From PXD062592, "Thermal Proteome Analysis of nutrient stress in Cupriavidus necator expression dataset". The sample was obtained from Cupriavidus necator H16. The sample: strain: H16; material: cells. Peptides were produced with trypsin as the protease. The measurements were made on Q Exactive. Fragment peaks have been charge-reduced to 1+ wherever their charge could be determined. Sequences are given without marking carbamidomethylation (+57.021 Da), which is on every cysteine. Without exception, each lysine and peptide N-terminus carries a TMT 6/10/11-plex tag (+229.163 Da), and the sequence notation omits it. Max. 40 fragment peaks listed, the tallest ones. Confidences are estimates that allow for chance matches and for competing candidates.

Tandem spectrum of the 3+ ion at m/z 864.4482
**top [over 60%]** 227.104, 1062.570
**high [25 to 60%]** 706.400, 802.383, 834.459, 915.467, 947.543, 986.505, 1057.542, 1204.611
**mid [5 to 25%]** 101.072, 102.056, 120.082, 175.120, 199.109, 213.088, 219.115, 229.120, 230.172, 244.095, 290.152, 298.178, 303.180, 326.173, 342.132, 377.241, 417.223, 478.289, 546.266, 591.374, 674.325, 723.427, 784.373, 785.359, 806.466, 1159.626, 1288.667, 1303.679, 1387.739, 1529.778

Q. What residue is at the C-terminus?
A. Arginine [R].

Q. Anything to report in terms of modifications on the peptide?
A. No, nothing to report.

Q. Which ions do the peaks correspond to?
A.
- 175.120: y1
- 303.180: y2
- 417.223: y3
- 546.266: y4
- 674.325: y5
- 802.383: y6
- 915.467: y7
- 986.505: y8
- 1057.542: y9
- 1204.611: y10
- 1303.679: y11
- 1529.778: y13
- 377.241: b1
- 478.289: b2
- 591.374: b3
- 706.400: b4
- 834.459: b5
- 947.543: b6
- 1062.570: b7
- 1159.626: b8
- 1288.667: b9
- 1387.739: b10
- 784.373: y6-18
- 785.359: y6-17
- 806.466: a5
- 199.109: int PE-28
- 213.088: int DP
- 219.115: int FA
- 227.104: int PE
- 229.120: int ID
- 244.095: int DQ
- 290.152: int FAA
- 326.173: int IDP
- 342.132: int DPE
- 101.072: immonium Q
- 102.056: immonium E
- 120.082: immonium F
- 230.172: intact tag

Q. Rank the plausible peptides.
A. FTIDQIDPEVFAAIQQENQR (near certain, 99%)

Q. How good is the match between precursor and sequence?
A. The calculated m/z comes out at 864.4483, for an error of -0.1 ppm.

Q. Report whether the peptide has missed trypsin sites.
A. Missed cleavages: none.

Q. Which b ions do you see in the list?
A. b1, b2, b3, b4, b5, b6, b7, b8, b9 and b10.

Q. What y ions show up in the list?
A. y1, y2, y3, y4, y5, y6, y7, y8, y9, y10, y11 and y13.